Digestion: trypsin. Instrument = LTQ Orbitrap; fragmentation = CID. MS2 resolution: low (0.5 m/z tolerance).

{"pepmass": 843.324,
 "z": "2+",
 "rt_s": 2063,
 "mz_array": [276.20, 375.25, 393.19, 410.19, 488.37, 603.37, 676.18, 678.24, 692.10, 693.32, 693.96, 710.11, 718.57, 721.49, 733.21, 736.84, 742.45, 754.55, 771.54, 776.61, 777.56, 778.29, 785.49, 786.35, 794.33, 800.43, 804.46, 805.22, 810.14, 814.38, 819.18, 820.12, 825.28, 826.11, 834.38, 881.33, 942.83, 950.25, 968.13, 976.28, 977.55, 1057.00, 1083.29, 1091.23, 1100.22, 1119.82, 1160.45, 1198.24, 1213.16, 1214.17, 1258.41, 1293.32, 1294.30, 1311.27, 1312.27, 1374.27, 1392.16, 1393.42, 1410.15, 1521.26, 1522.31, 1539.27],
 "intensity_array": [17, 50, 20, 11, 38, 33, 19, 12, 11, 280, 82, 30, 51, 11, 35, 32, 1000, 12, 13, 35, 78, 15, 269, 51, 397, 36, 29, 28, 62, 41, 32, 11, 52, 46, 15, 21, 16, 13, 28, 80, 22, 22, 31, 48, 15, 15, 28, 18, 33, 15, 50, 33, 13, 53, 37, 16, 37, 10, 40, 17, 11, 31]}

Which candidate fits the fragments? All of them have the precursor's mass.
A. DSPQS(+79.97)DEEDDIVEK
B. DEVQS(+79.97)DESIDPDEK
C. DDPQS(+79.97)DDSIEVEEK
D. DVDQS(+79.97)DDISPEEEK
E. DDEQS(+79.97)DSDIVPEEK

A, namely DSPQS(+79.97)DEEDDIVEK. The b and y ions that match come to 18 for A, 11 for B, 4 for C, 6 for D and 6 for E.

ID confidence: 0.99
What each peak is:
375.25: y3
488.37: y4
603.37: y5
693.32: b6-NH3 or y12-H3PO4²⁺
693.96: y11²⁺
710.11: b6
736.84: y13-H3PO4²⁺
742.45: y12²⁺
785.49: y13²⁺
794.33: precursor-H3PO4²⁺
968.13: b8
976.28: y8
1083.29: b9
1091.23: y9
1100.22: b10-H3PO4
1160.45: y10-H3PO4
1258.41: y10
1293.32: b11-H2O
1311.27: b11